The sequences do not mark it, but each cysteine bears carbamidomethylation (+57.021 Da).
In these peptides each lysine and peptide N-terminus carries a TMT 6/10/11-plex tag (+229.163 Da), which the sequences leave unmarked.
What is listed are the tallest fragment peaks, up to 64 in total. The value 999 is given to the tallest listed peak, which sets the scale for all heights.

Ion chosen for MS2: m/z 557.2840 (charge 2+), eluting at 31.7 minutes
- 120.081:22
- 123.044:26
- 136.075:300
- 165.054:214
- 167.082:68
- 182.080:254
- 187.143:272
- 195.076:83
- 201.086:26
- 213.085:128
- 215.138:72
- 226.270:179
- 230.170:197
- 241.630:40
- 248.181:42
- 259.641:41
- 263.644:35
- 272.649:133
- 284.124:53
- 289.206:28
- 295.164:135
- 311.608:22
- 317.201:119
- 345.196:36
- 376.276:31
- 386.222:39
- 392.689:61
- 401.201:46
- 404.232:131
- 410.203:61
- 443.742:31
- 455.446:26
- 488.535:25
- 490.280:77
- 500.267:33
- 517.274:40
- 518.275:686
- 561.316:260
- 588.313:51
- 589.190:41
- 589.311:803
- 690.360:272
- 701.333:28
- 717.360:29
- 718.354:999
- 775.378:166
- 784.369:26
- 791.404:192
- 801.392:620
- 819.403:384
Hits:
  SSNAETLY, secure
Modifications: only the fixed ones | Explained intensity: 77% | Bond coverage: 7 of 7 | Source protein: Proteasome activator complex subunit 3 (PSME3, P61289) | Organism: Homo sapiens | Neutral mass: 1112.553 Da | Order not fixed by the main ion series: none
Fragment matches: 182.080 = y1 | 295.164 = y2 | 317.201 = b1 | 404.232 = b2 | 518.275 = b3 | 589.311 = b4 | 718.354 = b5 | 819.403 = b6 | 386.222 = b2-H2O | 500.267 = b3-H2O | 701.333 = b5-NH3 | 801.392 = b6-H2O | 289.206 = a1 | 490.280 = a3 | 561.316 = a4 | 690.360 = a5 | 791.404 = a6 | 187.143 = int. TL-CO | 201.086 = int. AE | 215.138 = int. TL | 136.075 = immonium Y | 230.170 = whole tag

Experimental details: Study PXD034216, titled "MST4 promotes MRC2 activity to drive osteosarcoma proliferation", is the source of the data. Species sampled: Homo sapiens. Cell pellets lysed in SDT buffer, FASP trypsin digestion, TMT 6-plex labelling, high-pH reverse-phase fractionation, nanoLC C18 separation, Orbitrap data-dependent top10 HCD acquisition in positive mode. The peptides come from proteins digested with trypsin. Note that the data were acquired on Orbitrap Fusion with HCD fragmentation.